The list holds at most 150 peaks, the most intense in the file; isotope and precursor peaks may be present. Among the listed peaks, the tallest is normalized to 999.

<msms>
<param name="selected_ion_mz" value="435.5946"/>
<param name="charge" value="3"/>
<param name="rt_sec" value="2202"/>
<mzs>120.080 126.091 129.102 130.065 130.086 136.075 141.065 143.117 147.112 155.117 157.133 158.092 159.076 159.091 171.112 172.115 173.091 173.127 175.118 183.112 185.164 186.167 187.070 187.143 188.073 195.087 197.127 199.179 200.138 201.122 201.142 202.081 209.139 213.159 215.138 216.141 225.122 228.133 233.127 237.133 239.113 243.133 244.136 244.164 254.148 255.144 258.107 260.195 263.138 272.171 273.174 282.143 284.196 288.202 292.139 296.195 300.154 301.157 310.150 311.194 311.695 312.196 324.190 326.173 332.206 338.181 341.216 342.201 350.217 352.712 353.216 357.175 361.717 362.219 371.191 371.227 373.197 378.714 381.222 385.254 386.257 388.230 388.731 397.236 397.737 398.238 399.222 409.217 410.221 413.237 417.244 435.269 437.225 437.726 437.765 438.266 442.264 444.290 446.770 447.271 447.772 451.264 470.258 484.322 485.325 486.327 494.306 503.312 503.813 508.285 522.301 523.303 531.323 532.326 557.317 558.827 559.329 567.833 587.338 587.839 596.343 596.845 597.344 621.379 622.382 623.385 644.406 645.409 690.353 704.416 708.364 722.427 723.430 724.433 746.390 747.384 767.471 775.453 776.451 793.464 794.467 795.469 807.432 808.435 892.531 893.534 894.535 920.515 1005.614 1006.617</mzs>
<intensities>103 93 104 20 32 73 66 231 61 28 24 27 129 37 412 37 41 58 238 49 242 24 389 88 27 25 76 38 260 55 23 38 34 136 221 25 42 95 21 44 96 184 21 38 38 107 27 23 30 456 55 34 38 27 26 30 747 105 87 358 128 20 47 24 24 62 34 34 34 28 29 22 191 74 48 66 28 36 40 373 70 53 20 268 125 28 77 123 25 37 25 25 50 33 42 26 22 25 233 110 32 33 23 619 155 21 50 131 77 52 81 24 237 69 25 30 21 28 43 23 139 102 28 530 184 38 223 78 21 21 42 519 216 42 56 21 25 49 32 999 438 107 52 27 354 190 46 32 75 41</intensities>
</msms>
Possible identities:
1. LGELVATHVIPR	99%
Modified residues: none | Formula: C59H101N17O16 | Precursor error: +0.6 ppm | Matched intensity: 79% | Precursor neutral mass: 1303.762 Da | Order not fixed by the main ion series: none
Explained peaks: 793.464 y7+, 300.154 b3+, 484.322 y4+, 621.379 y5+, 722.427 y6+, 272.171 y2+, 794.467 y7+ isotope, 171.112 b2+, 187.070 GE internal, 385.254 y3+, 311.194 y5++, 892.531 y8+, 397.236 y7++, 185.164 LV-CO internal, 175.118 y1+, 446.770 y8++, 143.117 a2+, 215.138 EL-CO internal, 723.430 y6+ isotope, 361.717 y6++, 893.534 y8+ isotope, 622.382 y5+ isotope, 243.133 EL internal, 485.325 y4+ isotope, 596.343 y11++, 213.159 LV internal, 503.312 y9++, 159.076 GE-CO internal, 311.695 y5++ isotope, 397.737 y7++ isotope, 409.217 VATH internal, 447.271 HVIP internal, 795.469 y7+ 2nd isotope, 255.144 y2-NH3+, 301.157 b3+ isotope, 596.845 y11++ isotope, 239.113 TH internal, 310.150 ATH internal, 503.813 y9++ isotope, 399.222 GELV internal, 1005.614 y9+, 362.219 y6++ isotope, 386.257 y3+ isotope, 338.181 THV internal, 273.174 y2+ isotope, 388.230 y7-H2O++, 494.306 y9-H2O++, 775.453 y7-H2O+, 324.190 ELV-H2O internal, 894.535 y8+ 2nd isotope, 237.133 HV internal, 587.338 y11-H2O++, 437.765 y8-H2O++, 225.122 EL-H2O internal, 724.433 y6+ 2nd isotope, 1006.617 y9+ isotope, 173.091 AT internal, 623.385 y5+ 2nd isotope, 284.196 LVA internal, 172.115 b2+ isotope, 413.237 b4+, 209.139 HV-CO internal, 282.143 b3-H2O+, 342.201 ELV internal, 350.217 HVI internal, 451.264 THVI internal, 920.515 b9+, 776.451 y7-H2O+ isotope, 558.827 y10-H2O++, 567.833 y10++, 597.344 y11++ 2nd isotope, 398.238 y7++ 2nd isotope, 352.712 y6-H2O++, 158.092 y1-NH3+, 188.073 GE internal isotope, 292.139 ATH-H2O internal, 438.266 y8-H2O++ isotope, 410.221 VATH internal isotope, 216.141 EL-CO internal isotope, 186.167 LV-CO internal isotope, 587.839 y11-H2O++ isotope, 486.327 y4+ 2nd isotope, 704.416 y6-H2O+, 559.329 y10-H2O++ isotope, 244.136 EL internal isotope, 388.731 y7-H2O++ isotope, 312.196 y5++ 2nd isotope

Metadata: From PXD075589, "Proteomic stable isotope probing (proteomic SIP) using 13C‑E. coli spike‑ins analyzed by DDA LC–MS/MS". The sample: organism: mouse gut microbiome with Escherichia coli spike-in; material: feces peptides spiked with E. coli peptides; treatment: 13C-labeled E. coli peptide spike-in; dose: 50 atom% 13C. Proteolytic enzyme: trypsin. Fragmentation: HCD; instrument: Orbitrap Fusion.